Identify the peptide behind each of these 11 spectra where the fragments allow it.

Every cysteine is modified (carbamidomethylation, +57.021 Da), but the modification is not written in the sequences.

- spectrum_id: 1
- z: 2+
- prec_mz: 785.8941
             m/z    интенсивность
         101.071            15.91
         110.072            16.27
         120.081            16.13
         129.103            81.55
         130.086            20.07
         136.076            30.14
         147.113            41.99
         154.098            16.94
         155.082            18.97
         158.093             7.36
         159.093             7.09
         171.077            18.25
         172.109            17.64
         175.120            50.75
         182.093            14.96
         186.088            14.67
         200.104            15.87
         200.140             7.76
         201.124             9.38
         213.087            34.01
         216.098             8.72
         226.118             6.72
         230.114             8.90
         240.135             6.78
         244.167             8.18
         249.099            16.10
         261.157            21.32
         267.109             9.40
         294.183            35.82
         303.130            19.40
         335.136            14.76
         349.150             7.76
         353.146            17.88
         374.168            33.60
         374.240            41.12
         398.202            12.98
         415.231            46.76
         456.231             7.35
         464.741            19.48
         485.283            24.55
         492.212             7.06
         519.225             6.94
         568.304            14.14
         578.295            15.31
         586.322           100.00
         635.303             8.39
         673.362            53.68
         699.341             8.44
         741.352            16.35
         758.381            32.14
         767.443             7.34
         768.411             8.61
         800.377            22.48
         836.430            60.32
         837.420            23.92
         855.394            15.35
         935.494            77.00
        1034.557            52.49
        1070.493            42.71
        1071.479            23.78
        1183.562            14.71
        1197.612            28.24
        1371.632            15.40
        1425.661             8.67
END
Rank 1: STNAYVVYSTPAAAR [firm]
Precursor error: -3.2 ppm
Annotated peaks: 586.322 (y6); 935.494 (y9); 836.430 (y8); 673.362 (y7); 1034.557 (y10); 175.120 (y1); 374.168 (b4); 136.076 (imm Y); 1197.612 (y11); 485.283 (y5); 303.130 (b3); 171.077 (b2-18); 1183.562 (b11); 349.150 (NAY internal); 158.093 (y1-17); 519.225 (b5-18); 240.135 (PAA internal)

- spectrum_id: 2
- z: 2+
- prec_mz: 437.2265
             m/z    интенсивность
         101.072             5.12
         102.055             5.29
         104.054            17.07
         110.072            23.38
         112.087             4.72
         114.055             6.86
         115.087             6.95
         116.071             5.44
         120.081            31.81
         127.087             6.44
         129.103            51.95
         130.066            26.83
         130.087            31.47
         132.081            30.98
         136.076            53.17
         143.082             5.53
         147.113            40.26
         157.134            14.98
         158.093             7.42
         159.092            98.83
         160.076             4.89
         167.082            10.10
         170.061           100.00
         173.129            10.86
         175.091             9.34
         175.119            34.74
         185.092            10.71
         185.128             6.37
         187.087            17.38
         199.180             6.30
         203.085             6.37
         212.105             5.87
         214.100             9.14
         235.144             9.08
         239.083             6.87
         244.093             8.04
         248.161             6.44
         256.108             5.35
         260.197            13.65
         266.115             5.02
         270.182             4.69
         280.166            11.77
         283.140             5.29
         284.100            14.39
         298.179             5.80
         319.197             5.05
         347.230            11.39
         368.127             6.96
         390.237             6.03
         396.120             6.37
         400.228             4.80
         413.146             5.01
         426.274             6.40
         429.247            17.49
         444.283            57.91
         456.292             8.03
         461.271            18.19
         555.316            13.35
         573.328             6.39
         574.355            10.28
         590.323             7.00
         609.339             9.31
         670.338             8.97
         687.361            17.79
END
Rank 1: WNEPSIK [firm]
Precursor error: -0.9 ppm
Annotated peaks: 159.092 (imm W); 444.283 (y4); 129.103 (y1-18); 147.113 (y1); 130.087 (y1-17); 284.100 (b2-17); 260.197 (y2); 555.316 (y5-18); 280.166 (PSI-18 internal); 347.230 (y3); 670.338 (y6-17); 426.274 (y4-18); 573.328 (y5); 298.179 (PSI internal); 102.055 (imm E); 413.146 (b3-17)

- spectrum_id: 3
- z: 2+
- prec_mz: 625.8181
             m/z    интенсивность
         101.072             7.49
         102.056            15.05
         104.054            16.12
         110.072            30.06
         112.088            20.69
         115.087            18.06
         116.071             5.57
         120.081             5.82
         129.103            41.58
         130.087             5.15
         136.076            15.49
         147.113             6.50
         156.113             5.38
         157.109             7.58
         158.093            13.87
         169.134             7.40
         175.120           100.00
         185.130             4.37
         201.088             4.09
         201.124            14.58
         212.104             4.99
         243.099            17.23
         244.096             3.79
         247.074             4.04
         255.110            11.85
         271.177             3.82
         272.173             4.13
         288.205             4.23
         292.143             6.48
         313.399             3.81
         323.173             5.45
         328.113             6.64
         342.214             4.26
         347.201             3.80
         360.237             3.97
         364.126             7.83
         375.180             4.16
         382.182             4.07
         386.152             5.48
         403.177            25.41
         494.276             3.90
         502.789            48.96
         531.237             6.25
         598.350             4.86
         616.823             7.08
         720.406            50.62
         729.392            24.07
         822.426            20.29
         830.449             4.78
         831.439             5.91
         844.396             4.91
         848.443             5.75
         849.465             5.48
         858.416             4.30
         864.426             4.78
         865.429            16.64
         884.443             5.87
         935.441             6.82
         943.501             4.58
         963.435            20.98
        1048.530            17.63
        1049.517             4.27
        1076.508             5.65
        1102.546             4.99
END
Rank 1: MDRQPYTAIR [firm]
Precursor error: -1.7 ppm
Annotated peaks: 175.120 (y1); 720.406 (y6); 502.789 (y8(2+)); 403.177 (b3); 963.435 (b8); 112.088 (imm R-17); 1048.530 (a9); 104.054 (imm M); 136.076 (imm Y); 158.093 (y1-17); 157.109 (y1-18); 101.072 (imm Q); 616.823 (parent-18(2+)); 935.441 (a8); 531.237 (b4); 831.439 (y7-17); 1076.508 (b9); 386.152 (b3-17); 1102.546 (y9-17); 830.449 (y7-18); 185.130 (AI internal); 342.214 (y3-17); 288.205 (y2); 375.180 (a3); 247.074 (b2); 494.276 (y8-17(2+)); 271.177 (y2-17)

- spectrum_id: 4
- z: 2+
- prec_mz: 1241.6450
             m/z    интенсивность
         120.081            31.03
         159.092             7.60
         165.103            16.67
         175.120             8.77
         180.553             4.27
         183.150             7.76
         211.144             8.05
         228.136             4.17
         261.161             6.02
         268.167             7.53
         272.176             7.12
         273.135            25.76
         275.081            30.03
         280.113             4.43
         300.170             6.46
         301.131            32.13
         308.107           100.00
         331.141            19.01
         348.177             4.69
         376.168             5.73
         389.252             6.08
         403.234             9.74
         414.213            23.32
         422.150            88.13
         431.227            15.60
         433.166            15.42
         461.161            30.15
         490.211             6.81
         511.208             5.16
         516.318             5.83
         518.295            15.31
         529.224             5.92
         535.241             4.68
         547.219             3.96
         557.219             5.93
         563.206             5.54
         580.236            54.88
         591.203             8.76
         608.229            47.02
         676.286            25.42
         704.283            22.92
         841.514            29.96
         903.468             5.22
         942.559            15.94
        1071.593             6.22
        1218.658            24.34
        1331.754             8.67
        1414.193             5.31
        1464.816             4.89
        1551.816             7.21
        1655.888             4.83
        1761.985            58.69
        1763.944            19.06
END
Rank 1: FCNWIPLGYIFETPLIETLR [firm]
Precursor error: -0.5 ppm
Annotated peaks: 308.107 (b2); 422.150 (b3); 1761.985 (y15); 580.236 (a4); 608.229 (b4); 301.131 (NW internal); 120.081 (imm F); 461.161 (CNW internal); 275.081 (CN internal); 841.514 (y7); 273.135 (NW-28 internal); 1218.658 (y10); 414.213 (NWI internal); 704.283 (b5-17); 942.559 (y8); 431.227 (PLGY internal); 518.295 (y4); 175.120 (y1); 591.203 (b4-17); 1331.754 (y11); 211.144 (IP internal); 183.150 (IP-28 internal); 159.092 (imm W); 268.167 (PLG internal); 1551.816 (y13); 272.176 (WI-28 internal); 300.170 (WI internal); 1071.593 (y9); 389.252 (y3); 261.161 (IF internal); 280.113 (a2)

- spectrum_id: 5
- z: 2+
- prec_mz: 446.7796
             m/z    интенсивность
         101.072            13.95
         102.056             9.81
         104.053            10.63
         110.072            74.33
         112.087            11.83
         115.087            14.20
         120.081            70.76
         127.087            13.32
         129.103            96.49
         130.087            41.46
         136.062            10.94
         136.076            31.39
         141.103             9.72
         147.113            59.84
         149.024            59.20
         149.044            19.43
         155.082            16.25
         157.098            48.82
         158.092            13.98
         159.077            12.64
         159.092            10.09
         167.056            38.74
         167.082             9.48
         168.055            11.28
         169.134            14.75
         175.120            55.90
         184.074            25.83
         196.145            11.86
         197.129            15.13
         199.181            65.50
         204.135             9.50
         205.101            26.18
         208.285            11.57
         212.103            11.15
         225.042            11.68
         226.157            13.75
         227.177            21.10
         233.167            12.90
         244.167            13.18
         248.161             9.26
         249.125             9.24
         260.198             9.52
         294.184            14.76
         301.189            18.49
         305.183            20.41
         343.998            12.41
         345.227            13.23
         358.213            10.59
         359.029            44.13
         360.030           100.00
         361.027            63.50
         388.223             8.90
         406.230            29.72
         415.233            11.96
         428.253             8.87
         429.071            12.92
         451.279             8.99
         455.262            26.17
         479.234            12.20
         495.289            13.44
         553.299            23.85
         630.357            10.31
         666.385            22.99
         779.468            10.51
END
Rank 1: ILIFTGTK [firm]
Precursor error: +1.9 ppm
Annotated peaks: 129.103 (y1-18); 120.081 (imm F); 199.181 (a2); 147.113 (y1); 130.087 (y1-17); 406.230 (y4); 553.299 (y5); 666.385 (y6); 227.177 (b2); 305.183 (y3); 779.468 (y7); 248.161 (y2); 388.223 (y4-18)

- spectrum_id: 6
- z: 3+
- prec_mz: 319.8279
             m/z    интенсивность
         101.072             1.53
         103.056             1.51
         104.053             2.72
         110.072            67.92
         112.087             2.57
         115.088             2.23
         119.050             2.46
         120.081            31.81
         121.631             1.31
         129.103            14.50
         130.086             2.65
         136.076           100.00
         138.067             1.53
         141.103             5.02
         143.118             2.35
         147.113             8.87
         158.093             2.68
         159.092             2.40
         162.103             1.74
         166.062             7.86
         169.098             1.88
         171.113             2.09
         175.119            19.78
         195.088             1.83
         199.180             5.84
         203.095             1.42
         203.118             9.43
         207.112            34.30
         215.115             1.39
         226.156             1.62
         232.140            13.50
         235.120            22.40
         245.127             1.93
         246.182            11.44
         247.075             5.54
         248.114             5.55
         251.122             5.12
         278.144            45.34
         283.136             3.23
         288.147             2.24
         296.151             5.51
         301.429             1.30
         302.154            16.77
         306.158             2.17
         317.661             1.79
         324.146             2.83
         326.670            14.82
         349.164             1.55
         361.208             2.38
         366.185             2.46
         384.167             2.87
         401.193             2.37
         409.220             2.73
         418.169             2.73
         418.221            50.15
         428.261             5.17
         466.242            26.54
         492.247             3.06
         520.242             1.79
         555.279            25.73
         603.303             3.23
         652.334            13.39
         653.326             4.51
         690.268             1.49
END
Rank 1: AYAPHWGR [firm]
Precursor error: +0.2 ppm
Annotated peaks: 136.076 (imm Y); 110.072 (imm H); 418.221 (y3); 278.144 (y4(2+)); 207.112 (a2); 555.279 (y4); 235.120 (PH internal); 175.119 (y1); 326.670 (y5(2+)); 232.140 (y2); 652.334 (y5); 296.151 (y7(3+)); 141.103 (AP-28 internal); 324.146 (HW internal); 158.093 (y1-17); 112.087 (imm R-17); 159.092 (imm W); 401.193 (y3-17); 306.158 (APH internal); 169.098 (AP internal); 215.115 (y2-17)

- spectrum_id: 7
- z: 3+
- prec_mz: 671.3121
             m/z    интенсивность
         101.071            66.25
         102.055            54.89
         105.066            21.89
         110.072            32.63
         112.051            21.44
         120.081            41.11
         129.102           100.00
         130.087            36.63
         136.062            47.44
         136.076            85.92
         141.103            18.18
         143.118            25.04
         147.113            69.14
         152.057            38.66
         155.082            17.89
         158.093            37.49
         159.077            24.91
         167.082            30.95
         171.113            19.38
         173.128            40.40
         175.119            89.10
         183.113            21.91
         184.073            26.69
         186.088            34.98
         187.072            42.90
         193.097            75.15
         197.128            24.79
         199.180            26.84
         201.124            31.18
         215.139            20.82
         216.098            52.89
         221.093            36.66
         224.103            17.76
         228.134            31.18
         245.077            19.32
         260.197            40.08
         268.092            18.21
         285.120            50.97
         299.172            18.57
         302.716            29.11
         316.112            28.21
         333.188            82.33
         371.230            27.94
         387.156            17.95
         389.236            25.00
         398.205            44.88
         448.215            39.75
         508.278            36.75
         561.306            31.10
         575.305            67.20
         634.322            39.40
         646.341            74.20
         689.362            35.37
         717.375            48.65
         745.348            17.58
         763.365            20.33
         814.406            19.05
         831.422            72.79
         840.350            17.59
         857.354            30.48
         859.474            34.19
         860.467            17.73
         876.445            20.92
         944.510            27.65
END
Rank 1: SQS[Phospho]LTNDELLNAAGEELK [good]; or SQSLT[Phospho]NDELLNAAGEELK [speculative]
Too few site-determining ions to place the modification firmly.
Precursor error: -0.1 ppm
Annotated peaks (first sequence): 129.102 (y1-18); 646.341 (y6); 831.422 (y8); 147.113 (y1); 575.305 (y5); 101.071 (imm Q); 102.055 (imm E); 216.098 (b2); 285.120 (b3-98); 717.375 (y7); 398.205 (b4-98); 260.197 (y2); 130.087 (y1-17); 316.112 (GEE internal); 371.230 (y3-18); 944.510 (y9); 389.236 (y3); 299.172 (LNA internal)

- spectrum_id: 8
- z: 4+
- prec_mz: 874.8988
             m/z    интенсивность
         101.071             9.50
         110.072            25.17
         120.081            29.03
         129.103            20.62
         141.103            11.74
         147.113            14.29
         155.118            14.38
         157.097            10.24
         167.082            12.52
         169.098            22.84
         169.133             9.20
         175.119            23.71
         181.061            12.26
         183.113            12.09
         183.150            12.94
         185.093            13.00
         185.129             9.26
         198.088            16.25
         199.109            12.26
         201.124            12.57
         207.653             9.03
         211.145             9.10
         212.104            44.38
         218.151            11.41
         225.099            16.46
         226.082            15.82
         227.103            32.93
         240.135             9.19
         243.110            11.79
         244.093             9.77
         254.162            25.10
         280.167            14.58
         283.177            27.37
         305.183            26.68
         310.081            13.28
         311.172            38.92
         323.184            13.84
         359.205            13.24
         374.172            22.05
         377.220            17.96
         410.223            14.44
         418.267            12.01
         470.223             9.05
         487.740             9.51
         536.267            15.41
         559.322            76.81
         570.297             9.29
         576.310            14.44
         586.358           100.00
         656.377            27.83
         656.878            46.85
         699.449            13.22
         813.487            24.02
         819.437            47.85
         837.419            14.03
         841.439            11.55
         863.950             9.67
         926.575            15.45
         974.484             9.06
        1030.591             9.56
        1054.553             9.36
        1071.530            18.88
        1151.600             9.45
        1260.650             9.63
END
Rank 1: QNPPLS[Phospho]PSTSSHTSTSSFSLTSNPHYDPSVTR [speculative]
Annotated peaks: 559.322 (y5); 120.081 (imm F); 110.072 (imm H); 175.119 (y1); 1071.530 (y9); 225.099 (b2-18); 226.082 (b2-17); 536.267 (y9(2+)); 280.167 (y5(2+)); 837.419 (y7); 243.110 (b2); 487.740 (y8(2+)); 101.071 (a1); 974.484 (y8)

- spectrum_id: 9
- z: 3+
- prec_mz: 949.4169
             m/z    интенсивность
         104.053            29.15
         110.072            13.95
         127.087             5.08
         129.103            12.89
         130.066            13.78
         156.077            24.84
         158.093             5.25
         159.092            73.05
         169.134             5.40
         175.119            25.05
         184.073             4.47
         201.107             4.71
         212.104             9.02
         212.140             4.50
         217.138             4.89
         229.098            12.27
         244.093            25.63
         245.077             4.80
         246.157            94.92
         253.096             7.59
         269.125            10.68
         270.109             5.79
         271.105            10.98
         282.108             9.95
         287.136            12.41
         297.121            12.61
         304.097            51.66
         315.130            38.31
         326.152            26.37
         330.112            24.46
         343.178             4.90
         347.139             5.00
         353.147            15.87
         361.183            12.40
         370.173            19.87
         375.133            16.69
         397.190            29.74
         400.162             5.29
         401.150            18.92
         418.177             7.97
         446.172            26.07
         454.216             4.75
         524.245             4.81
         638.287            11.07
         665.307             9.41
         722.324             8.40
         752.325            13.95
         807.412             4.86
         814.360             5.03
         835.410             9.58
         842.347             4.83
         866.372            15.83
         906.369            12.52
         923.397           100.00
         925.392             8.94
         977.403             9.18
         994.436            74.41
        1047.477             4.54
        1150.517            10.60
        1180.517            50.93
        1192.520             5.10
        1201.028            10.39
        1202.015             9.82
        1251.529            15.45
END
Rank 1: MGDAAPPMAGPNGLNNSAWAGNNNYDAR [firm]
Precursor error: -0.3 ppm
Annotated peaks: 923.397 (y8); 246.157 (y2); 994.436 (y9); 159.092 (imm W); 304.097 (b3); 1180.517 (y10); 315.130 (GDAA internal); 397.190 (APPM internal); 104.053 (imm M); 326.152 (PPM internal); 446.172 (b5); 244.093 (GDA internal); 175.119 (y1); 375.133 (b4); 866.372 (y7); 1251.529 (y11); 752.325 (y6); 906.369 (y8-17); 361.183 (y3); 638.287 (y5); 269.125 (GPN internal); 1201.028 (y23(2+)); 977.403 (y9-17); 212.104 (PN internal); 418.177 (a5); 158.093 (y1-17); 1192.520 (y23-17(2+)); 814.360 (a9); 347.139 (a4); 343.178 (y3-18); 842.347 (b9); 524.245 (y4)

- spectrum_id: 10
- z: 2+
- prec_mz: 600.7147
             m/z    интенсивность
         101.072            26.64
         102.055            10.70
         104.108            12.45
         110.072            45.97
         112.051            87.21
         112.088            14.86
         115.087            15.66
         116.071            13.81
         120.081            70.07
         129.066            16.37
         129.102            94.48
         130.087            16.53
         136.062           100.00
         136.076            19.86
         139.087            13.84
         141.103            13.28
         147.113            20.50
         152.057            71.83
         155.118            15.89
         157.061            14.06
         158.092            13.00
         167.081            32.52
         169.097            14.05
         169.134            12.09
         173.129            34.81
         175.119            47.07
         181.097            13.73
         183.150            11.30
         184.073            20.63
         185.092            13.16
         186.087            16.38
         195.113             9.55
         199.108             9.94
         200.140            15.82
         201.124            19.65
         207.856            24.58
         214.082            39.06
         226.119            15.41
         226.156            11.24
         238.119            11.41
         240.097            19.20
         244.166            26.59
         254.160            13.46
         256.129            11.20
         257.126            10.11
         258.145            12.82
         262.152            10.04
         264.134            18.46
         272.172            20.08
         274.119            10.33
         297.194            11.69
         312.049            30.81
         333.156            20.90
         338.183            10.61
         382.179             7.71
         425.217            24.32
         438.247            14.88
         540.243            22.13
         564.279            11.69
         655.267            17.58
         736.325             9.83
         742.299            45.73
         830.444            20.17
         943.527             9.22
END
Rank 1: SS[Phospho]GFSDDYSR [fair]; or S[Phospho]SGFSDDYSR [speculative]
Too few site-determining ions to place the modification firmly.
Annotated peaks (first sequence): 120.081 (imm F); 175.119 (y1); 742.299 (y6); 214.082 (b3-98); 425.217 (y3); 540.243 (y4); 136.076 (imm Y); 655.267 (y5); 112.088 (imm R-17); 157.061 (b2-98); 158.092 (y1-17); 262.152 (y2)

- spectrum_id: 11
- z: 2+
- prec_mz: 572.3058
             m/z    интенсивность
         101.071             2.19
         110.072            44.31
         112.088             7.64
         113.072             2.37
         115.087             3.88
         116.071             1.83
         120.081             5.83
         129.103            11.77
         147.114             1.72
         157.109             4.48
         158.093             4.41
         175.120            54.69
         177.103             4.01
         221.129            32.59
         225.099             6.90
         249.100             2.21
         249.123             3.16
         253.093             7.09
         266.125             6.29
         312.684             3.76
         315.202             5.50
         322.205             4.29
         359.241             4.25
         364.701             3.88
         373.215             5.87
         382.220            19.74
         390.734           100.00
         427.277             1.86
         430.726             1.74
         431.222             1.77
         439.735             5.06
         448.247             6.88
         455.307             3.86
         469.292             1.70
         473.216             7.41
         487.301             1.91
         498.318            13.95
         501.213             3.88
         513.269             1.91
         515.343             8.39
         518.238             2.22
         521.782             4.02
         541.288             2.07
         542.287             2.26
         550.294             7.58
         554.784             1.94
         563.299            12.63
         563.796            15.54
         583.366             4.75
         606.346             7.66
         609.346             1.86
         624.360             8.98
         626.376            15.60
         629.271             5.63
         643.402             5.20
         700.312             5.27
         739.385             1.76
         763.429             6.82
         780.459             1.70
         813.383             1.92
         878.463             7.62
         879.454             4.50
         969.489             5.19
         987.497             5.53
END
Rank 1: TFDHQALRR [firm]
Precursor error: +2.2 ppm
Annotated peaks: 390.734 (y6(2+)); 175.120 (y1); 110.072 (imm H); 221.129 (a2); 382.220 (y6-17(2+)); 626.376 (y5-17); 563.796 (parent-17(2+)); 498.318 (y4-17); 563.299 (parent-18(2+)); 515.343 (y4); 112.088 (imm R-17); 878.463 (y7-17); 473.216 (a4); 253.093 (DH internal); 225.099 (DH-28 internal); 448.247 (y7(2+)); 763.429 (y6-17); 266.125 (HQ internal); 120.081 (imm F); 629.271 (b5); 700.312 (b6); 643.402 (y5); 969.489 (b8); 439.735 (y7-17(2+)); 157.109 (y1-18); 158.093 (y1-17); 322.205 (y5(2+)); 521.782 (y8(2+)); 501.213 (b4); 249.123 (b2); 101.071 (imm Q); 813.383 (b7); 513.269 (y8-17(2+)); 427.277 (y3-17); 469.292 (QALR internal); 780.459 (y6)

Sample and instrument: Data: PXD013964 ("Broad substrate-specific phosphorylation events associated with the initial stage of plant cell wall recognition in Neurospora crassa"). The sample originates from Neurospora crassa. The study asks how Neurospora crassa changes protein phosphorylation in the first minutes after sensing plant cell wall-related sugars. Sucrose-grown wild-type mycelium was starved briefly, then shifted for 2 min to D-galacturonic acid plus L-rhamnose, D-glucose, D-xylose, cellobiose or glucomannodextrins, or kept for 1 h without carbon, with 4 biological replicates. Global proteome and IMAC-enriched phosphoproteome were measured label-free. The proteins underwent trypsin digestion. MS instrument: Q Exactive.